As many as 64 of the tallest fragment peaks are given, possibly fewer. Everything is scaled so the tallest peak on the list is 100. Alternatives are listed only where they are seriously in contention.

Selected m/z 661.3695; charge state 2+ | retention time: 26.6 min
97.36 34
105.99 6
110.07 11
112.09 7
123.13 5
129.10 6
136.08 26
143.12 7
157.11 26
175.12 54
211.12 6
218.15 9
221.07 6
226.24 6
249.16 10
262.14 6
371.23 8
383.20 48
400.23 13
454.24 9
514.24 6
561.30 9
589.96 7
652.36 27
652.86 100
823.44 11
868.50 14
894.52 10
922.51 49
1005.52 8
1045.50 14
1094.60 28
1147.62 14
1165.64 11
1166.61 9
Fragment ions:
175.12 → y1
400.23 → y4
868.50 → y9
1094.60 → y11
1165.64 → y12
454.24 → b4
823.44 → b8
922.51 → b9
1147.62 → b12
157.11 → y1-H2O
383.20 → y4-NH3
211.12 → b2-NH3
894.52 → a9
652.36 → precursor-H2O++
652.86 → precursor-NH3++
112.09 → imm R-NH3
Top hit: RAPEAQGLVPGAR
Certainty: near certain
Formula: C56H96N20O17
Theoretical neutral mass: 1320.7262 Da
Backbone bonds with an ion: 6 of 12
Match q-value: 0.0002
Precursor neutral mass: 1320.724 Da

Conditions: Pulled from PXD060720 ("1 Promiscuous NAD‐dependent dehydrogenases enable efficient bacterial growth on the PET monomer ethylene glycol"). Sample organism: Paracoccus denitrificans SD1. The sample: material: cells. Digestion enzyme: trypsin. Instrument = Orbitrap Exploris 480; fragmentation = HCD.